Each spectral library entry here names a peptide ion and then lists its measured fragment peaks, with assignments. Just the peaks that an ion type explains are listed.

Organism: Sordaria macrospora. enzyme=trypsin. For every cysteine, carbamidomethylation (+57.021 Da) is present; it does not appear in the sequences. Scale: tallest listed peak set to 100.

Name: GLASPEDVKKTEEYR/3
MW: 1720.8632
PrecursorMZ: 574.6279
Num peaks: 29
136.076 2 Imm-Y
143.118 100 a(2)
157.133 2 internal LA-CO
159.077 6 internal AS
171.113 52 b(2)
175.118 8 y(1)
185.129 3 internal LA
199.108 2 internal PE-CO
227.102 5 internal PE
242.149 16 b(3)
245.077 2 internal ED
311.169 2 b(4)-H2O
329.183 2 b(4)
338.182 21 y(2)
342.129 18 internal PED
413.203 5 y(6) 2+
429.163 3 internal SPED
441.198 7 internal PEDV
467.223 5 y(3)
596.269 3 y(4)
697.329 23 y(5)
740.865 5 y(12) 2+
767.878 12 y(13)-NH3 2+
776.382 8 y(13) 2+
825.409 32 y(6)
953.505 23 y(7)
1052.577 3 y(8)
1167.608 3 y(9)
1376.662 6 y(11)-NH3
P(correct): 0.99

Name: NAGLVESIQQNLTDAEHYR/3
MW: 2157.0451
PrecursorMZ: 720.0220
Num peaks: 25
169.061 10 b(2)-NH3
171.114 6 internal GL
173.129 10 internal SI-CO
175.119 31 y(1)
186.087 100 b(2)
201.123 9 internal SI
229.118 6 internal VE
242.150 17 internal IQ
243.109 80 b(3)
298.141 7 internal VES-H2O
316.149 7 internal VES
338.184 8 y(2)
356.193 24 b(4)
475.241 21 y(3)
675.322 49 y(5)
790.343 38 y(6)
843.896 12 y(14)-NH3 2+
891.395 90 y(7)
1004.468 39 y(8)
1118.523 62 y(9)
1229.561 19 y(10)-NH3
1246.575 59 y(10)
1374.640 58 y(11)
1785.857 20 y(15)-NH3
1802.850 30 y(15)
P(correct): 0.99

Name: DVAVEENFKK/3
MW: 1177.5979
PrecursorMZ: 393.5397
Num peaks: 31
84.081 5 Imm-K-NH3
88.040 2 a(1)
102.055 3 Imm-E
120.081 2 Imm-F
129.102 9 y(1)-H2O
130.086 3 y(1)-NH3
143.118 55 internal VA-CO
147.113 4 y(1)
171.113 16 internal VA
187.108 100 a(2)
201.123 6 internal VE-CO
215.102 14 b(2)
229.118 3 internal VE
244.093 1 internal EN
275.208 5 y(2)
276.170 3 internal FK
355.125 6 internal EEN-H2O
373.136 4 internal EEN
388.700 8 y(6)-H2O 2+
397.704 1 y(6) 2+
422.274 4 y(3)
447.240 5 y(7) 2+
482.761 4 y(8) 2+
520.202 2 internal EENF
536.319 6 y(4)
647.346 2 y(5)-H2O
665.361 13 y(5)
776.392 9 y(6)-H2O
777.379 3 y(6)-NH3
794.404 47 y(6)
893.464 4 y(7)
P(correct): 0.99

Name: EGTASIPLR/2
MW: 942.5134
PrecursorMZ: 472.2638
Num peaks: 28
70.065 1 Imm-P
74.060 12 Imm-T
84.045 5 Imm-E-H2O
86.097 6 Imm-L/I
102.055 6 a(1)
145.097 6 internal TA-CO
159.076 5 a(2)
169.061 9 b(2)-H2O
173.092 5 internal TA
175.119 20 y(1)
187.071 5 b(2)
211.144 1 internal IP
270.108 23 b(3)-H2O
288.119 4 b(3)
288.203 2 y(2)
341.144 8 b(4)-H2O
367.244 4 y(3)-H2O
368.229 12 y(3)-NH3
370.227 5 y(7)-H2O 2+
385.255 100 y(3)
428.178 6 b(5)-H2O
481.313 1 y(4)-NH3
498.339 30 y(4)
567.363 2 y(5)-H2O
585.370 79 y(5)
656.406 28 y(6)
757.457 5 y(7)
814.470 5 y(8)
P(correct): 0.99

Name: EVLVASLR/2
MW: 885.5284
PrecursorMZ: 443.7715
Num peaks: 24
72.081 35 Imm-V
86.097 66 Imm-L/I
102.055 4 a(1)
143.118 1 internal VA-CO
158.093 2 y(1)-NH3
171.112 2 internal VA
175.119 12 y(1)
185.165 21 internal VL-CO
201.123 59 a(2)
211.108 9 b(2)-H2O
213.160 7 internal VL
229.118 26 b(2)
271.177 2 y(2)-NH3
288.202 4 y(2)
324.191 18 b(3)-H2O
342.201 6 b(3)
358.208 3 y(3)-NH3
375.235 20 y(3)
423.256 3 b(4)-H2O
428.262 3 y(4)-H2O
429.245 4 y(4)-NH3
446.272 100 y(4)
545.341 58 y(5)
658.424 53 y(6)
P(correct): 0.99